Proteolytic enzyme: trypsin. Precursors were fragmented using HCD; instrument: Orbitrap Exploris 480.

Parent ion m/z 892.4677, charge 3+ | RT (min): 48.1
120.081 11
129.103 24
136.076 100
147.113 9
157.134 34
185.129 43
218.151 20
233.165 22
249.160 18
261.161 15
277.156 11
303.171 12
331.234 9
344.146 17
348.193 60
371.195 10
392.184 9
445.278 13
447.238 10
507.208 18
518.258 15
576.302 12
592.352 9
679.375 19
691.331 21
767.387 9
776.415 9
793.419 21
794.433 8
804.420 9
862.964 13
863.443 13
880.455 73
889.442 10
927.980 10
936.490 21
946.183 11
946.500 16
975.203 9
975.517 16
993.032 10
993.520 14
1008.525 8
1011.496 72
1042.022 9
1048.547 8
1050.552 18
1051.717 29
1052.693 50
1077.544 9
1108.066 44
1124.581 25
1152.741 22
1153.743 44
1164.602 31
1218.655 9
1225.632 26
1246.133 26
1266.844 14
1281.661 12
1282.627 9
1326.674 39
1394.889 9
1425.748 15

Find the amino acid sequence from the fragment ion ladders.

Neutral mass 2674.381 Da (precursor m/z 892.4677, 3+).

y ladder (C-terminus first), start = water + proton (19.018):
y1 147.113: +128.095 = K
y2 218.151: +71.038 = A
y3 331.234: +113.083 = L/I
y4 445.278: +114.044 = N
y5 592.352: +147.074 = F
y6 679.375: +87.023 = S
y7 793.419: +114.044 = N
y8 880.455: +87.036 = S
y9 1011.496: +131.041 = M
y10 1124.581: +113.085 = L/I
y11 1225.632: +101.051 = T
y12 1326.674: +101.042 = T
y13 1425.748: +99.074 = V
From the end of the y ladder to the whole peptide (MH+): 1249.64 = a gap that this step does not resolve

b ladder (N-terminus first), start = proton (1.007):
b2 185.129: +184.122 = a gap that may be A + L/I (this step gives no order)
b3 348.193: +163.064 = Y
b5 576.302: +228.109 = a gap that may be D + L/I, or E + V, or M + P (this step gives no order)
b6 691.331: +115.029 = D
b7 804.420: +113.089 = L/I

Across the two ladders, b 804.420 to the complement of y 1425.748: 446.23 = a gap that this step does not resolve

These singly charged ions give only part of the sequence: [184.122]Y[228.109]DL[446.23]VTTLMSNSFNLAK. Read L as L or I.

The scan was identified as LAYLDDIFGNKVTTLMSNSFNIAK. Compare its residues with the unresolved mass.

184.122 Da is LA, whose residues add up to 184.121.
228.109 Da is LD, whose residues add up to 228.111.
446.23 Da is FGNK, whose residues add up to 446.228.
Calculated mass 2674.368 Da; observed 2674.381 Da.

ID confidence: 0.99
Fragment matches:
- immonium Y, 136.076
- y8, 880.455
- y9, 1011.496
- b3, 348.193
- y20^2, 1108.066
- b2, 185.129
- y12, 1326.674
- a2, 157.134
- y21^2, 1164.602
- y11, 1225.632
- y22^2, 1246.133
- y10, 1124.581
- y1-18, 129.103
- IF-28 internal, 233.165
- y7, 793.419
- b6, 691.331
- y17^2, 936.490
- y2, 218.151
- y6, 679.375
- YLDD internal, 507.208
- y19^2, 1050.552
- YL-28 internal, 249.160
- LDD internal, 344.146
- y13, 1425.748
- IF internal, 261.161
- y4, 445.278
- y16^2, 862.964
- b5, 576.302
- y23^2, 1281.661
- YL internal, 277.156
- immonium F, 120.081
- y18^2, 993.032
- FGNK internal, 447.238
- y17-17^2, 927.980
- y1, 147.113
- b7, 804.420
- b14^2, 776.415
- YLD internal, 392.184
- y3, 331.234
- y5, 592.352
- y19-17^2, 1042.022